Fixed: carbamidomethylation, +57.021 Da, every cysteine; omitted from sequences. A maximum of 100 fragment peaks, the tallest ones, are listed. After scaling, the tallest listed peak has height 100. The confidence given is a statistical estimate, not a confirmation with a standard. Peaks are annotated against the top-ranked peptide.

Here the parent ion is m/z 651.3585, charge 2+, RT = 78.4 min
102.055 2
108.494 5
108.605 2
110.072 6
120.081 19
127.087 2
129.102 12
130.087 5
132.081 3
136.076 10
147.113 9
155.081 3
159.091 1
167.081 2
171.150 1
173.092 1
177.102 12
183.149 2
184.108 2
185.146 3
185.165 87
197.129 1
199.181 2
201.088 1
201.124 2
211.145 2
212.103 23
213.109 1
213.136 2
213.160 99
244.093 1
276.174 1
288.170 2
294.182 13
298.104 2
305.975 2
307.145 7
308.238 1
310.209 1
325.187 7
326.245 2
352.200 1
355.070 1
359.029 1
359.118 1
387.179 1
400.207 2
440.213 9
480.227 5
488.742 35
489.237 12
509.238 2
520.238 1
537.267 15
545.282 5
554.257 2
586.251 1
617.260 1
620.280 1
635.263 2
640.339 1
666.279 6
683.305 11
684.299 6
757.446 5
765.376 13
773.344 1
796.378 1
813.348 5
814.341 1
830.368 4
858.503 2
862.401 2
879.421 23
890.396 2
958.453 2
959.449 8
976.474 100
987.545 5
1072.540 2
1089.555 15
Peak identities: y1 147.113 | y2 294.182 | y4 537.267 | y6 765.376 | y7 879.421 | y7(2+) 440.213 | y8 976.474 | y8(2+) 488.742 | y9 1089.555 | y9(2+) 545.282 | b2 213.160 | b3 326.245 | y1-H2O 129.102 | y1-NH3 130.087 | y4-NH3 520.238 | y5-NH3 635.263 | y7-NH3 862.401 | y8-H2O 958.453 | y8-NH3 959.449 | y8-NH3(2+) 480.227 | y9-NH3 1072.540 | b3-H2O 308.238 | a2 185.165 | int(IP-CO) 183.149 | int(PN-CO) 184.108 | int(IP) 211.145 | int(PN) 212.103 | int(NE) 244.093 | int(IPN) 325.187 | int(DNE) 359.118 | int(PNIDN) 554.257 | int(PNIDNE) 683.305 | E immonium 102.055 | F immonium 120.081
Sequences that fit:
1) LVIPNIDNEFK, 0.99
Mods: none; Chemical formula: C60H96N14O18; Error: -0.2 ppm; Intensity explained: 79%; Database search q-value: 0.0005; Source protein: Stage IV sporulation protein A (spoIVA, Q182W3); Location: 40-50; Organism: Clostridioides difficile

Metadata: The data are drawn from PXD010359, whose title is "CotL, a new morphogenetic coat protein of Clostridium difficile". Sample source (organism): Clostridioides difficile 630. The sample: strain: 630; material: spores; extract: total spore proteins, urea 8 M. Protein digestion was performed with trypsin. Data were collected with HCD fragmentation on Q Exactive HF.